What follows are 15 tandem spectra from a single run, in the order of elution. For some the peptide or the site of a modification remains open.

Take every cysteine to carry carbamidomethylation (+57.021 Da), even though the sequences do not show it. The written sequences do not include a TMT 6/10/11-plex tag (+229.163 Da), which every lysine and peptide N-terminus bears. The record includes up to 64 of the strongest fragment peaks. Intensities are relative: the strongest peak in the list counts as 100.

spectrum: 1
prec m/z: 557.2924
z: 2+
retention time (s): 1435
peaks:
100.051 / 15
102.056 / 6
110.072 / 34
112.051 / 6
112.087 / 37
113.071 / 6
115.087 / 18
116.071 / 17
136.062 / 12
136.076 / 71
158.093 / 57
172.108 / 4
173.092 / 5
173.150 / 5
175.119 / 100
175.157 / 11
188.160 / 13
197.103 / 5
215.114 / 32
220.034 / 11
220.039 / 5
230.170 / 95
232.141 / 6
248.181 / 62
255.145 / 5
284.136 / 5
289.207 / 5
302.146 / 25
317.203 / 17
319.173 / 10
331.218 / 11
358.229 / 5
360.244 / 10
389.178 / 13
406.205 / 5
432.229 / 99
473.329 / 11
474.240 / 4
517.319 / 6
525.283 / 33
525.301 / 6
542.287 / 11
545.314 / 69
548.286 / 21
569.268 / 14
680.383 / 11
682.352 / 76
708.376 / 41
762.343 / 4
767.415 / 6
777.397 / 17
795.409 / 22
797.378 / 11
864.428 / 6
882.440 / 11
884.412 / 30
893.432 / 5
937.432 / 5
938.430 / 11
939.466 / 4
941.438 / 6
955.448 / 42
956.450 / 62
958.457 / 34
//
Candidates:
#1 SDLYSSGR (99%)
PTMs: only the fixed ones
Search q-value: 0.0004
Organism: Homo sapiens
Annotation: 175.119: y_1; 232.141: y_2; 319.173: y_3; 406.205: y_4; 569.268: y_5; 682.352: y_6; 797.378: y_7; 317.203: b_1; 432.229: b_2; 545.314: b_3; 708.376: b_4; 795.409: b_5; 882.440: b_6; 939.466: b_7; 158.093: y_1-NH3; 215.114: y_2-NH3; 302.146: y_3-NH3; 389.178: y_4-NH3; 777.397: b_5-H2O; 864.428: b_6-H2O; 289.207: a_1; 517.319: a_3; 680.383: a_4; 767.415: a_5; 548.286: precursor-H2O++; 112.087: imm. R-NH3; 136.076: imm. Y; 230.170: whole tag

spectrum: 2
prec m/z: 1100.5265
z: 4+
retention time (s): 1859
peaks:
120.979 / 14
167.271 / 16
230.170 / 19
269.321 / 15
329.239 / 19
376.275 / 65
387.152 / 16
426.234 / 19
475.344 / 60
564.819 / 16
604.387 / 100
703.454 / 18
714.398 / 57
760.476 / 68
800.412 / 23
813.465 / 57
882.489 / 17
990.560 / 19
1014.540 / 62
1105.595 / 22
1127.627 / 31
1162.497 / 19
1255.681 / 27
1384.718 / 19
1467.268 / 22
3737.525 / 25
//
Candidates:
#1 VQGEAVSNIQENTQT(ph)PTVQEESEEEEVDETGVEVK (60%)
#2 VQGEAVSNIQENTQTPTVQEES(ph)EEEEVDETGVEVK (20%)
#3 VQGEAVSNIQENTQTPT(ph)VQEESEEEEVDETGVEVK (10%)
#4 anything else (10%)
Organism: Homo sapiens
Annotation (first sequence): 376.275: y_1; 475.344: y_2; 604.387: y_3; 703.454: y_4; 760.476: y_5; 990.560: y_7; 1105.595: y_8; 329.239: b_1; 714.398: b_5; 813.465: b_6; 1014.540: b_8; 1127.627: b_9; 1255.681: b_10; 1384.718: b_11; 882.489: b_7-H2O; 387.152: internal-QEE; 426.234: internal-PTVQ; 230.170: whole tag

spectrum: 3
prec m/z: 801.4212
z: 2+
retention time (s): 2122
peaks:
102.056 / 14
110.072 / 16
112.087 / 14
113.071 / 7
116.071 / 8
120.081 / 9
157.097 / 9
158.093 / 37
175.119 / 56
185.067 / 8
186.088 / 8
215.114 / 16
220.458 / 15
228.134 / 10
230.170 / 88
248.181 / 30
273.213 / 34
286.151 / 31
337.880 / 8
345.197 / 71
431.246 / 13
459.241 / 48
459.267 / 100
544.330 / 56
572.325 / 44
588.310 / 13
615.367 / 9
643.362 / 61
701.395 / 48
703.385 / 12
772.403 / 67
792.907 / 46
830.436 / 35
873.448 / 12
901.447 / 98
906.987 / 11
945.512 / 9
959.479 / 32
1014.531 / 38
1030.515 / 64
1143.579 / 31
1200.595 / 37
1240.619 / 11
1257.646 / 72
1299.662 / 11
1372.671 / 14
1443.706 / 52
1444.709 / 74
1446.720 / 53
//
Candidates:
#1 DNLAEELEGVAGR (99%)
PTMs: only the fixed ones
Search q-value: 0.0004
Organism: Homo sapiens
Annotation: 175.119: y_1; 459.267: y_5; 588.310: y_6; 701.395: y_7; 830.436: y_8; 959.479: y_9; 1030.515: y_10; 1257.646: y_12; 345.197: b_1; 459.241: b_2; 572.325: b_3; 643.362: b_4; 772.403: b_5; 901.447: b_6; 1014.531: b_7; 1143.579: b_8; 1200.595: b_9; 1299.662: b_10; 158.093: y_1-NH3; 215.114: y_2-NH3; 286.151: y_3-NH3; 1240.619: y_12-NH3; 431.246: a_2; 544.330: a_3; 615.367: a_4; 873.448: a_6; 792.907: precursor-NH3++; 157.097: internal-GV; 228.134: internal-NL; 102.056: imm. E; 112.087: imm. R-NH3; 230.170: whole tag

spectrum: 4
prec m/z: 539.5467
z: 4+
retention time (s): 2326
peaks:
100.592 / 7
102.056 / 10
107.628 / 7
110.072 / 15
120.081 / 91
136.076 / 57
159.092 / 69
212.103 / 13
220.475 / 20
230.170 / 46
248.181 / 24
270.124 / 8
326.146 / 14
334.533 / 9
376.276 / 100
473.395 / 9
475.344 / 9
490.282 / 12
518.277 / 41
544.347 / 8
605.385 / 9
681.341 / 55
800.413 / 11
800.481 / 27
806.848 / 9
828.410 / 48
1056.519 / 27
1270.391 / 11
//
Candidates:
#1 NSSYFVEWIPNNVK (99%)
PTMs: only the fixed ones
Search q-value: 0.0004
Annotation: 376.276: y_1; 475.344: y_2; 800.481: y_5; 518.277: b_3; 681.341: b_4; 828.410: b_5; 1056.519: b_7; 490.282: a_3; 800.413: a_5; 212.103: internal-PN; 326.146: internal-PNN; 102.056: imm. E; 120.081: imm. F; 136.076: imm. Y; 159.092: imm. W; 230.170: whole tag

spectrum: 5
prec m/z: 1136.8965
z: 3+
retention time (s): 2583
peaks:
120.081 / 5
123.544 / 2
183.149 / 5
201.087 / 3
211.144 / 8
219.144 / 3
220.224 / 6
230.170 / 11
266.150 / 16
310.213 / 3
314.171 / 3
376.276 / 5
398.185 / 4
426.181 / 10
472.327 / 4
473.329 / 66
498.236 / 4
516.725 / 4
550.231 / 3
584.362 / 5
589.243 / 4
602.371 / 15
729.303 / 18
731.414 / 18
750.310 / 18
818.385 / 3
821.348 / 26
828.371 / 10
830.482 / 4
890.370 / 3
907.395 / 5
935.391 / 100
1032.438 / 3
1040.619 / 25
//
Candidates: unidentified

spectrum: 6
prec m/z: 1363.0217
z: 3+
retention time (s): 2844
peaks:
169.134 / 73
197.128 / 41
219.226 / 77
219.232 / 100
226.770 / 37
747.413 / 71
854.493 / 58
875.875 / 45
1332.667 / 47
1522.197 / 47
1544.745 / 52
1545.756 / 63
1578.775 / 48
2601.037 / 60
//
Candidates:
#1 SNGLGPVMSGNTAYPVISCPPLTPDWGVQDVWSSLR (60%)
#2 anything else (40%)
Annotation: 747.413: y_6; 1332.667: y_11; 1544.745: y_13; 854.493: b_7; 1578.775: b_14; 1545.756: y_13 M+1

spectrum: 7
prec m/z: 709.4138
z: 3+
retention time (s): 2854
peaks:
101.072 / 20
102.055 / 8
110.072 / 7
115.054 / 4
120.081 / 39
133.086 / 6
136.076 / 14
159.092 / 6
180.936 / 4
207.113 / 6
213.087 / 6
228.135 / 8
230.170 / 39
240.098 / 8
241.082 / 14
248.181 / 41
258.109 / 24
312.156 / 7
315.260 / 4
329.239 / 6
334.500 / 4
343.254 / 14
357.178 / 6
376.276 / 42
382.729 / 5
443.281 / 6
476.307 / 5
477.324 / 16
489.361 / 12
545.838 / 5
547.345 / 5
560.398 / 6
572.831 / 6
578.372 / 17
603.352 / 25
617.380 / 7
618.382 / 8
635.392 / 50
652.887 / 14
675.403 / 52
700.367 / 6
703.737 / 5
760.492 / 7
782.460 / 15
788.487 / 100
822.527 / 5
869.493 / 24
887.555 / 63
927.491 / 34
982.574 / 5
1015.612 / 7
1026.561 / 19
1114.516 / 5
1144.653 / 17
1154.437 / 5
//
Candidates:
#1 LGFAGLVQEISFGTTK (99%)
PTMs: only the fixed ones
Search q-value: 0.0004
Organism: Homo sapiens
Annotation: 376.276: y_1; 477.324: y_2; 578.372: y_3; 635.392: y_4; 782.460: y_5; 869.493: y_6; 982.574: y_7; 343.254: b_1; 547.345: b_3; 618.382: b_4; 675.403: b_5; 788.487: b_6; 887.555: b_7; 1015.612: b_8; 1144.653: b_9; 617.380: y_4-H2O; 382.729: y_5-H2O++; 315.260: a_1; 760.492: a_6; 703.737: precursor-NH3+++; 228.135: internal-VQ; 240.098: internal-QE-H2O; 258.109: internal-QE; 357.178: internal-VQE; 101.072: imm. Q; 102.055: imm. E; 120.081: imm. F; 230.170: whole tag

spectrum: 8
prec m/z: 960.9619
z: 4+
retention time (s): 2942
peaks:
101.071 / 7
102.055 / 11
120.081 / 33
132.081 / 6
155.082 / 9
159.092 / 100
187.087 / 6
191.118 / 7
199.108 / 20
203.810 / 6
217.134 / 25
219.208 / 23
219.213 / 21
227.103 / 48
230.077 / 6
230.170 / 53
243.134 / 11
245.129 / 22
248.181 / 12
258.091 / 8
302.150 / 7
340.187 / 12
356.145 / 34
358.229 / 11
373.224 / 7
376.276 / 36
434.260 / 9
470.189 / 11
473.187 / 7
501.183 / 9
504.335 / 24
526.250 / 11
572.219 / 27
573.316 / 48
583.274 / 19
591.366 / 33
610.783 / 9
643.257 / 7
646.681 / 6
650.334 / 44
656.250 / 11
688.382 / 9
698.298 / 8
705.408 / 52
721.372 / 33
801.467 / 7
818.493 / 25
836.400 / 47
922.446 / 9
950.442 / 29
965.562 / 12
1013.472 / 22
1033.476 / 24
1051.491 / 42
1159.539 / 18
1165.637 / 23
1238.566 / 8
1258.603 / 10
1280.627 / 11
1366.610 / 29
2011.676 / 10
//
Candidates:
#1 GFTDADNTWEPEENLDCPELIEAFLNSQK (99%)
PTMs: only the fixed ones
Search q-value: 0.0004
Organism: Homo sapiens
Annotation: 376.276: y_1; 504.335: y_2; 591.366: y_3; 705.408: y_4; 818.493: y_5; 965.562: y_6; 1165.637: y_8; 434.260: b_2; 650.334: b_4; 721.372: b_5; 836.400: b_6; 950.442: b_7; 1051.491: b_8; 1366.610: b_10; 688.382: y_4-NH3; 801.467: y_5-NH3; 1033.476: b_8-H2O; 922.446: a_7; 199.108: internal-EP-CO; 227.103: internal-EP; 230.077: internal-DN; 243.134: internal-EL; 258.091: internal-CP; 340.187: internal-PEL; 356.145: internal-EPE; 470.189: internal-PEEN; 583.274: internal-PEENL; 698.298: internal-PEENLD; 101.071: imm. Q; 102.055: imm. E; 120.081: imm. F; 159.092: imm. W; 230.170: whole tag

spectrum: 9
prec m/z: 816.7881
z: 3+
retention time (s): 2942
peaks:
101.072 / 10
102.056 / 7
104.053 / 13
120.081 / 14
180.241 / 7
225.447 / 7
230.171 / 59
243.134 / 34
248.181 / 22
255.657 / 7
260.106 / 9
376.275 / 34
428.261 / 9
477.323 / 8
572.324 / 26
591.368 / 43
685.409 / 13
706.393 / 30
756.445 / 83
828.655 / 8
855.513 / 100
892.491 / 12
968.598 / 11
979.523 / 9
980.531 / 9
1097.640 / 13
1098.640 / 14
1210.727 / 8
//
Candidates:
#1 NLDLAVLELMQSSVDNTK (99%)
PTMs: only the fixed ones
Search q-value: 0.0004
Organism: Homo sapiens
Annotation: 376.275: y_1; 477.323: y_2; 591.368: y_3; 706.393: y_4; 892.491: y_6; 979.523: y_7; 572.324: b_3; 685.409: b_4; 756.445: b_5; 855.513: b_6; 968.598: b_7; 1097.640: b_8; 1210.727: b_9; 243.134: internal-LE; 260.106: internal-MQ; 101.072: imm. Q; 102.056: imm. E; 104.053: imm. M; 230.171: whole tag; 980.531: y_7 M+1; 1098.640: b_8 M+1

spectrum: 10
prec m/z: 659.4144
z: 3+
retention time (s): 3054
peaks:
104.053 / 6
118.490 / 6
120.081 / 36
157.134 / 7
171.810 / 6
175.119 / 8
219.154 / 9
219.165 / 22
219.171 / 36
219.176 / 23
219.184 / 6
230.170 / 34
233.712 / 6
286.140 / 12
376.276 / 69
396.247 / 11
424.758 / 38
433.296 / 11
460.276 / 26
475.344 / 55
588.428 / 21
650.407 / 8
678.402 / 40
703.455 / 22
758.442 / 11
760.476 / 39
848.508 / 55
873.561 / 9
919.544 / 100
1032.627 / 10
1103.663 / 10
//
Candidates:
#1 LTSFIGAIAIGDLVK (99%)
PTMs: only the fixed ones
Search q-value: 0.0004
Organism: Homo sapiens
Annotation: 376.276: y_1; 475.344: y_2; 588.428: y_3; 703.455: y_4; 760.476: y_5; 873.561: y_6; 678.402: b_4; 848.508: b_6; 919.544: b_7; 1032.627: b_8; 1103.663: b_9; 650.407: a_4; 286.140: internal-IGD; 120.081: imm. F; 230.170: whole tag

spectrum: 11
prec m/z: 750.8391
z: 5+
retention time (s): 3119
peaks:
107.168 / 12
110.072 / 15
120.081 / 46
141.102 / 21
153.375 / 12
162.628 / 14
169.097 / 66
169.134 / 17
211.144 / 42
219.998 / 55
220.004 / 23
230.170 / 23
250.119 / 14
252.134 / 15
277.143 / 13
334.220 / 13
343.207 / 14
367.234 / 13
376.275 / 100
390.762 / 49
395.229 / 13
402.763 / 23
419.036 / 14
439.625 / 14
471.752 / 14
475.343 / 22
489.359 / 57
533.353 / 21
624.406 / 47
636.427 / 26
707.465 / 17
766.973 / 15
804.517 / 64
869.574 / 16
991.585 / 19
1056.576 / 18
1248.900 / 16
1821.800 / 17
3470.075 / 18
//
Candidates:
#1 RLGSLLPVLS(ph)PTSLPSPLPATLETPVPAFLK (90%)
PTMs: phosphorylation on S10
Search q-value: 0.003
Organism: Homo sapiens
Annotation: 376.275: y_1; 489.359: y_2; 636.427: y_3; 707.465: y_4; 804.517: y_5; 402.763: y_5++; 869.574: b_6; 533.353: b_8++; 624.406: b_10-H3PO4++; 766.973: b_13-H3PO4++; 141.102: internal-PA-CO; 169.097: internal-PA; 211.144: internal-LP; 395.229: internal-LPSP; 120.081: imm. F; 230.170: whole tag

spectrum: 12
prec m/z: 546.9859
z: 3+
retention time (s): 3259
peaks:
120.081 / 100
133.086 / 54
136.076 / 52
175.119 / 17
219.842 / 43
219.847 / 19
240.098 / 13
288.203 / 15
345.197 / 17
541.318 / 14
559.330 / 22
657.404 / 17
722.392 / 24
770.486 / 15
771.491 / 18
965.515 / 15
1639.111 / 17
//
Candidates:
#1 DITYFIQQLLR (99%)
PTMs: only the fixed ones
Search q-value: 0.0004
Annotation: 175.119: y_1; 288.203: y_2; 657.404: y_5; 770.486: y_6; 345.197: b_1; 559.330: b_3; 722.392: b_4; 120.081: imm. F; 136.076: imm. Y

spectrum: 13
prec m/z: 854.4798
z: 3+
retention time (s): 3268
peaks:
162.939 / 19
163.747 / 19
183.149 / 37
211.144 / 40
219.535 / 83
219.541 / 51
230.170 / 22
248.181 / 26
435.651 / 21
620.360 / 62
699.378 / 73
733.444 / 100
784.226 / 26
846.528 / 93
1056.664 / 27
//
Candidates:
#1 TAAFLLPILSQIYSDGPGEALR (60%)
#2 anything else (40%)
Annotation: 699.378: y_7; 620.360: b_4; 733.444: b_5; 846.528: b_6; 1056.664: b_8; 183.149: internal-LP-CO; 211.144: internal-LP; 230.170: whole tag

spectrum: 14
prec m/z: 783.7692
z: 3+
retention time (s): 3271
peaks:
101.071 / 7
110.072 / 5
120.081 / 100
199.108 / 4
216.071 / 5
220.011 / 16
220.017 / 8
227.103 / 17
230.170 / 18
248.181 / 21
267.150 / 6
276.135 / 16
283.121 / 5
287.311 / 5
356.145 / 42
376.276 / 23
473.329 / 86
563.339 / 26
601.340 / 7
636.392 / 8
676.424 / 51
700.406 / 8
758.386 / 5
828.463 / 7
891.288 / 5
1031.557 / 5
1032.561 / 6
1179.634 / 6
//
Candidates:
#1 YGLIPEEFFQFLYPK (90%)
PTMs: only the fixed ones
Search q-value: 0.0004
Organism: Homo sapiens
Annotation: 376.276: y_1; 473.329: y_2; 636.392: y_3; 563.339: b_3; 676.424: b_4; 1031.557: b_7; 199.108: internal-PE-CO; 227.103: internal-PE; 276.135: internal-FQ; 356.145: internal-PEE; 101.071: imm. Q; 120.081: imm. F; 230.170: whole tag; 1032.561: b_7 M+1

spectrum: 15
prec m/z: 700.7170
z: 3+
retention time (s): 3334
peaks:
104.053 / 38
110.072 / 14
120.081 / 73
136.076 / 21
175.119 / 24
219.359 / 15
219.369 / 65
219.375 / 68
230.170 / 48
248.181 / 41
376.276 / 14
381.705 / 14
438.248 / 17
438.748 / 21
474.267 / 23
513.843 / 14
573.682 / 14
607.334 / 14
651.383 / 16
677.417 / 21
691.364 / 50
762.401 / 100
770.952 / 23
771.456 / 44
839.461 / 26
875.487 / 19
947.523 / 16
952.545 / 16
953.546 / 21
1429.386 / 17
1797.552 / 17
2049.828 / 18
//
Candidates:
#1 AMTTGAIAAMLSTILYSR (90%)
PTMs: only the fixed ones
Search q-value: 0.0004
Organism: Homo sapiens
Annotation: 175.119: y_1; 651.383: y_5; 839.461: y_7; 952.545: y_8; 691.364: b_5; 762.401: b_6; 875.487: b_7; 104.053: imm. M; 136.076: imm. Y; 230.170: whole tag

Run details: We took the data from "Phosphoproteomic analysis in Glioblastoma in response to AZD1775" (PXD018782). Source organism: Homo sapiens. The peptides result from digestion with trypsin. Fragmentation by HCD.